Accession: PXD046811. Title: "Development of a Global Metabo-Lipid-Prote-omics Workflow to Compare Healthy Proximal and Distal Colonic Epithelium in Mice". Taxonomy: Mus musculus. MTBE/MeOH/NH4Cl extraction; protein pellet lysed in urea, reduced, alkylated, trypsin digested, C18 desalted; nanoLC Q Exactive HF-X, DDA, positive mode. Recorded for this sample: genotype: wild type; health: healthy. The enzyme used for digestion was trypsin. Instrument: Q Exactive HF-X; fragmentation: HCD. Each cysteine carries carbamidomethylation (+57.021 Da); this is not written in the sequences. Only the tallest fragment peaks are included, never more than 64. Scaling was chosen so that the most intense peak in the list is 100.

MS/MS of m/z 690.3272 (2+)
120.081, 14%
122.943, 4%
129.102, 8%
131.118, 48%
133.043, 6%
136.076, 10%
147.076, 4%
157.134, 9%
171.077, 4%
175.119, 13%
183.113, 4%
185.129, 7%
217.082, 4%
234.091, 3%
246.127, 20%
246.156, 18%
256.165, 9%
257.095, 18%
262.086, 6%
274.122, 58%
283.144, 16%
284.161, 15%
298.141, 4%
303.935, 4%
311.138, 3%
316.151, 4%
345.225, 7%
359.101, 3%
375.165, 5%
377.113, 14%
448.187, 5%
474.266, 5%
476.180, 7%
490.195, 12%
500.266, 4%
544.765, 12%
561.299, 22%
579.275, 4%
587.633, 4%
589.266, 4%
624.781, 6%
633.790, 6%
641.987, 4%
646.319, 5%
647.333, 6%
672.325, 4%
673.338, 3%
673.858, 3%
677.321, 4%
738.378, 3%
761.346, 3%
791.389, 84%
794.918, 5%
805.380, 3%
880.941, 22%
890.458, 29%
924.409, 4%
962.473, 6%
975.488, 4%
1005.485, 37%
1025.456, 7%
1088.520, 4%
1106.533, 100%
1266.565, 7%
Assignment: LCTDVTESEVAR - 99%
Mods: only the fixed ones
Formula: C55H94N16O23S
Error: +0.0 ppm
Explained intensity: 64%
Bonds covered: 10 of 11
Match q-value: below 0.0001
Protein: Mitochondrial-processing peptidase subunit beta (Pmpcb, Q9CXT8)
Measured neutral mass: 1378.640 Da
Order not fixed by the main ion series: T6-E7
Ions assigned:
133.043	imm(C(cam))
175.119	y(1)
217.082	internal TD
234.091	internal CT-CO
246.127	a(2)
246.156	y(2)
262.086	internal CT
274.122	b(2)
298.141	internal TDV-H2O
316.151	internal TDV
345.225	y(3)
359.101	internal CTD-H2O
377.113	internal CTD
474.266	y(4)
476.180	internal CTDV
490.195	b(4)
544.765	y(10)-H2O++
561.299	y(5)
589.266	b(5)
624.781	y(11)-H2O++
633.790	y(11)++
672.325	y(6)-H2O
791.389	y(7)
890.458	y(8)
1005.485	y(9)
1088.520	y(10)-H2O
1106.533	y(10)
1266.565	y(11)